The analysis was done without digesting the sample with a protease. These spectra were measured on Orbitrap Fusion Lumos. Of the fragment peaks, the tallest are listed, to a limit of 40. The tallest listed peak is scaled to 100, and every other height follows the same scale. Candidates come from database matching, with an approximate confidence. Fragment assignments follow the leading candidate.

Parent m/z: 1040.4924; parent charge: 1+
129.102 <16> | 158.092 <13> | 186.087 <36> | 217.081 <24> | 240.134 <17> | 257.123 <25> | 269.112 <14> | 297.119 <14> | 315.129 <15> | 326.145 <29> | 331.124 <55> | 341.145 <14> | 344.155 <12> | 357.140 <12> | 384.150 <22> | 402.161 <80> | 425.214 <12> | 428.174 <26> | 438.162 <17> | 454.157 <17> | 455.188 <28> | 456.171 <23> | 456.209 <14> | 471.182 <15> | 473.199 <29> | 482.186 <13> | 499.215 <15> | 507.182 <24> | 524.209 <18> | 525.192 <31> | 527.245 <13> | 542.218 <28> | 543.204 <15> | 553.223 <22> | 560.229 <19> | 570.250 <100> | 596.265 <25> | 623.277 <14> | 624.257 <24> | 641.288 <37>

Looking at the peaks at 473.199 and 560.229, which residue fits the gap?
A residue mass of 87.032, that of serine (S), matches the observed gap of 87.030.

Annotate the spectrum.
y2 +SY 269.112; b2 +SE 217.081; b3 +N 331.124; b4 +A 402.161; b5 +A 473.199; b6 +S 560.229; b5-H2O 455.188; b5-NH3 456.171; b6-H2O 542.218; b6-NH3 543.204; b7-H2O 641.288; int NAA 257.123; int ENA-H2O 297.119; int ENA 315.129; int NAAS 344.155

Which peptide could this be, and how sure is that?
SENAASVISY
Probability: 0.99

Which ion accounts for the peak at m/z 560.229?
The ion observed at m/z 560.229 is b6. It represents the first 6 residues (SENAAS), charge 1+.

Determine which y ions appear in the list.
y2.

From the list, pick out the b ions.
b2, b3, b4, b5 and b6.

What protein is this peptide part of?
Zinc finger and BTB domain-containing protein 38 (ZBTB38, Q8NAP3), residues 700 to 709.